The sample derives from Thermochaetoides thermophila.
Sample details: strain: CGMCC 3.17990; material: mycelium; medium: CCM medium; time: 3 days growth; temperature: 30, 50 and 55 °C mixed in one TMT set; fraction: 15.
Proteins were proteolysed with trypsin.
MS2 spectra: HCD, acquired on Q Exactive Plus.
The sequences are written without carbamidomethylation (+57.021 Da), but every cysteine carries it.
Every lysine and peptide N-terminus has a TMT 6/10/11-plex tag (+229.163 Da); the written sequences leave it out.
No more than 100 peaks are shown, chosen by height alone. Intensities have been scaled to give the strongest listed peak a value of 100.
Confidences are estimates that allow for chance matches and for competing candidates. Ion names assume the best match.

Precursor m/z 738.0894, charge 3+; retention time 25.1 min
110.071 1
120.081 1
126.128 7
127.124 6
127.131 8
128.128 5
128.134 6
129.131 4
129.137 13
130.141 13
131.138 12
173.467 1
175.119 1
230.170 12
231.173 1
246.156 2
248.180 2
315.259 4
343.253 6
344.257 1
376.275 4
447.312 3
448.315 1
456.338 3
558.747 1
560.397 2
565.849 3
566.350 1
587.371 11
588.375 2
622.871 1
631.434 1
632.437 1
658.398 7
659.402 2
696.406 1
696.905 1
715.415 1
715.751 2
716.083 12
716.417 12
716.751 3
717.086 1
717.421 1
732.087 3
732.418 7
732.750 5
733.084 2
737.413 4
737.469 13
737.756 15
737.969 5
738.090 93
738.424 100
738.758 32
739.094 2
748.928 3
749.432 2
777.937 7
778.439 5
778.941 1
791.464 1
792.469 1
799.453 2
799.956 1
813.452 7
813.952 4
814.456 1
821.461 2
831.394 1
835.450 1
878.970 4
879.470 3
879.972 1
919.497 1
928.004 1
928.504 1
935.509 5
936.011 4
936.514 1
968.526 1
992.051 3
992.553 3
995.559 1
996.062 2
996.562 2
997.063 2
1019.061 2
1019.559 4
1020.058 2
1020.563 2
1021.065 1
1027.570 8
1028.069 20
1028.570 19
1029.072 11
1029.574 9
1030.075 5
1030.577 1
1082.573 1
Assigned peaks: 738.42 -> p+++ isotope; 738.09 -> p+++; 738.76 -> p+++ 2nd isotope; 130.14 -> reporter ion; 129.14 -> reporter ion; 230.17 -> intact tag; 131.14 -> reporter ion; 587.37 -> y3+; 127.13 -> reporter ion; 732.42 -> p-NH3+++; 126.13 -> reporter ion; 777.94 -> y9++; 658.40 -> b4+; 813.45 -> b10++; 127.12 -> reporter ion; 128.13 -> reporter ion; 343.25 -> b1+; 128.13 -> reporter ion; 732.75 -> p-NH3+++ isotope; 778.44 -> y9++ isotope; 935.51 -> y12++; 813.95 -> b10++ isotope; 129.13 -> reporter ion; 878.97 -> y11++; 936.01 -> y12++ isotope; 315.26 -> a1+; 376.28 -> y1+; 879.47 -> y11++ isotope; 748.93 -> b9++; 456.34 -> b2+; 732.09 -> p-H2O+++; 565.85 -> y6++; 739.09 -> p+++ 3rd isotope; 588.38 -> y3+ isotope; 749.43 -> b9++ isotope; 821.46 -> b5+; 659.40 -> b4+ isotope; 733.08 -> p-NH3+++ 2nd isotope; 696.41 -> y8++; 968.53 -> b6+; 622.87 -> y7++; 778.94 -> y9++ 2nd isotope; 566.35 -> y6++ isotope; 936.51 -> y12++ 2nd isotope; 814.46 -> b10++ 2nd isotope; 120.08 -> Imm-F; 344.26 -> b1+ isotope; 835.45 -> y10++; 231.17 -> intact tag isotope; 879.97 -> y11++ 2nd isotope; 1082.57 -> b7+; 696.91 -> y8++ isotope
Sequences that fit: {"LISDYFNGKEPNK": 0.99}
Modifications: only the fixed ones
Calculated mass: 2211.2508 Da
Mass error: -2.0 ppm
Explained intensity: 69%
Measured neutral mass: 2211.246 Da